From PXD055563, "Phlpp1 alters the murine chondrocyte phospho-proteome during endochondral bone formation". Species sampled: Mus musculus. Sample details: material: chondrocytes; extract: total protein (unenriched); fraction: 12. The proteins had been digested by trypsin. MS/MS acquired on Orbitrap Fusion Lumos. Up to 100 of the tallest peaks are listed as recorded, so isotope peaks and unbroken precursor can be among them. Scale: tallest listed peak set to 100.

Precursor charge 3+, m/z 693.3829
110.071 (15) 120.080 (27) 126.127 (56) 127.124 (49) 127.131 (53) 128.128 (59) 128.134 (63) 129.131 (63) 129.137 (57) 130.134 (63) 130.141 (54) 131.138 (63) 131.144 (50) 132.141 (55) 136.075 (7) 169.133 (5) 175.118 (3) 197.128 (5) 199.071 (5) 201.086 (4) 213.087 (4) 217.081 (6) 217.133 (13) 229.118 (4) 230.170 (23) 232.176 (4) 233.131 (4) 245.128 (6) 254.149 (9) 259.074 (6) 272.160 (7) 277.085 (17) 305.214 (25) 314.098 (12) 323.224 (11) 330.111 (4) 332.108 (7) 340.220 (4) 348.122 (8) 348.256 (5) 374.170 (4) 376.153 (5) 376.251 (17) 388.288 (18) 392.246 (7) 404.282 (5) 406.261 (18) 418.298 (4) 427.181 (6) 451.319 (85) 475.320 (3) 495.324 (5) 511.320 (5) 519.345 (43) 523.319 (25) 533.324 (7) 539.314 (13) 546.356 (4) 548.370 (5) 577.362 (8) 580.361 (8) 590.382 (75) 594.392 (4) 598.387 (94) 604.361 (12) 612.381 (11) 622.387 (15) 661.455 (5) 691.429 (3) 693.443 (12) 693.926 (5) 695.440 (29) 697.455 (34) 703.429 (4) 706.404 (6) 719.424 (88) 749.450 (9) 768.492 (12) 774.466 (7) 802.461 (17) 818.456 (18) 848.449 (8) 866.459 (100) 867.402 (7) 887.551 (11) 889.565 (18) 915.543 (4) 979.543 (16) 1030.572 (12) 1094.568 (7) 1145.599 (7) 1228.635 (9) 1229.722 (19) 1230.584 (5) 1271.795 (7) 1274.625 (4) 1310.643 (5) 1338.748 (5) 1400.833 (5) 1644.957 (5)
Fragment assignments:
120.080  imm F
126.127  reporter
127.124  reporter
127.131  reporter
128.128  reporter
128.134  reporter
129.131  reporter
129.137  reporter
130.134  reporter
130.141  reporter
131.138  reporter
131.144  reporter
132.141  reporter
199.071  internal-DT-H2O
201.086  internal-AE
217.081  internal-DT
229.118  internal-ID
254.149  internal-TAV-H2O
259.074  internal-EM[+15.9949]-H2O
272.160  internal-TAV
277.085  internal-EM[+15.9949]
305.214  whole tag
314.098  internal-DDT-H2O
330.111  internal-AEM[+15.9949]-H2O
332.108  internal-DDT
348.122  internal-AEM[+15.9949]
376.153  internal-M[+15.9949]ID
406.261  b1+
451.319  y1+
519.345  b2+
590.382  b3+
598.387  y2+
691.429  a4+
697.455  y3+
719.424  b4+
768.492  y4+
802.461  b5-CH4SO+
848.449  b5-H2O+
866.459  b5+
915.543  b6-CH4SO+
979.543  b6+
1030.572  b7-CH4SO+
1094.568  b7+
1145.599  b8-CH4SO+
1310.643  b9+
First choice: [+304.2071]-TLAEM[+15.9949]IDDTAVFK[+304.2071]
ID confidence: 99%
PTMs: a TMTpro tag on the N-terminus, oxidation on M5 and a TMTpro tag on K13
Chemical formula: C80[13C]14H154N16[15N]4O29S
Monoisotopic mass: 2077.1262 Da
Precursor mass error: +0.3 ppm
Explained intensity: 75%
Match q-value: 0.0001
From protein: Inhibitor of nuclear factor kappa-B kinase-interacting protein (Ikbip, Q9DBZ1)
Position in protein: 159-171
Taxon: Mus musculus
Neutral mass: 2077.127 Da
Order not shown by the fragments: D8-T9